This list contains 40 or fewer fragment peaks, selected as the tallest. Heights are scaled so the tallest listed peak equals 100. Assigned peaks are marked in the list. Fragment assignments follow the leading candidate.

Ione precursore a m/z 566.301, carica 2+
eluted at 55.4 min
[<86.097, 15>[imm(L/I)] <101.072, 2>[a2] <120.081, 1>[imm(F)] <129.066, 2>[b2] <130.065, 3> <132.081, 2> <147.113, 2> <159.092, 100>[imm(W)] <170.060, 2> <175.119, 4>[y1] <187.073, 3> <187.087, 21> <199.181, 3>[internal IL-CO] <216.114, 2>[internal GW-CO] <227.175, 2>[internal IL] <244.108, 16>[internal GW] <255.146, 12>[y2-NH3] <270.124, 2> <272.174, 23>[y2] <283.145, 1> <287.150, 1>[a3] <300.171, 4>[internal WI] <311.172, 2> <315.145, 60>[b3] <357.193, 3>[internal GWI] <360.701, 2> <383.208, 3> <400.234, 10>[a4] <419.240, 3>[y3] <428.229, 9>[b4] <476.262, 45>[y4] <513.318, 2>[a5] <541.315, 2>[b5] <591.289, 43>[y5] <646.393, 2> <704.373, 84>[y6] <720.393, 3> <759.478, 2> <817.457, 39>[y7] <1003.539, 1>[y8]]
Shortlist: {"AGWILDGFPR": "near certain, 99%"}
Chemical formula: C54H78N14O13 | Calculated mass: 1130.5873 Da | Explained intensity: 91% | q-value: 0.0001 | Precursor neutral mass: 1130.587 Da

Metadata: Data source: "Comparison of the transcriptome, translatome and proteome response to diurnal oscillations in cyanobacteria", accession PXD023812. Derived from Synechocystis sp. PCC 6803 substr. GT-I. The sample: strain: PCC 6803 substrain GT-I; material: cells; medium: BG-11; setting: turbidostat photobioreactor, artificial day-night light regime, 7% CO2. Proteolysis: trypsin. Run on Q Exactive HF, fragmented with HCD.